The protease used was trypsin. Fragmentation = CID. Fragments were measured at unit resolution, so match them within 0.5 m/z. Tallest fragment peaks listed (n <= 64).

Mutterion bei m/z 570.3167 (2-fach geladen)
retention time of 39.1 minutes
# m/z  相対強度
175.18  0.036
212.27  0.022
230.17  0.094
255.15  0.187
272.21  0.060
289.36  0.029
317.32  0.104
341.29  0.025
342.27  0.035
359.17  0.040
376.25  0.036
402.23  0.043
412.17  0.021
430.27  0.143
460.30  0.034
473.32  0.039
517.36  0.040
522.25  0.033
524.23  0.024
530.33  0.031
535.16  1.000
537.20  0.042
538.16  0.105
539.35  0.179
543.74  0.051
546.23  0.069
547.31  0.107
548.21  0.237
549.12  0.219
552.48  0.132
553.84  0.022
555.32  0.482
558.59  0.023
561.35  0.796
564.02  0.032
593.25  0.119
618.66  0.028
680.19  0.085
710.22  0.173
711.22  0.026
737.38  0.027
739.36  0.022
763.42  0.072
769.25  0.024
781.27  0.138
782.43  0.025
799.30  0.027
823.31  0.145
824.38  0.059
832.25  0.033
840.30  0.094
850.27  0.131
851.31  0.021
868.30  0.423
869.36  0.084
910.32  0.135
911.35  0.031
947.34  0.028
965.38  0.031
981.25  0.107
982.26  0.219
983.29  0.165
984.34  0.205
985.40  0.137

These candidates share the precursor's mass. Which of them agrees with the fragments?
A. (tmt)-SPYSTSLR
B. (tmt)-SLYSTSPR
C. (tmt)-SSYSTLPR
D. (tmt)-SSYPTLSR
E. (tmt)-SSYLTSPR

(tmt)-SLYSTSPR, candidate B. Matched ions (b and y): 5 for A, 16 for B, 7 for C, 5 for D and 12 for E.

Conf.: 99%
Peak assignments:
175.18,y1
272.21,y2
359.17,y3
460.30,y4
547.31,y5
710.22,y6
823.31,y7
317.32,b1
430.27,b2
593.25,b3
680.19,b4
781.27,b5
868.30,b6
965.38,b7
255.15,y2-17
763.42,b5-18
850.27,b6-18
947.34,b7-18
402.23,a2
561.35,p-18^2
711.22,y6 13C
782.43,b5 13C
824.38,y7 13C
851.31,b6-18 13C
869.36,b6 13C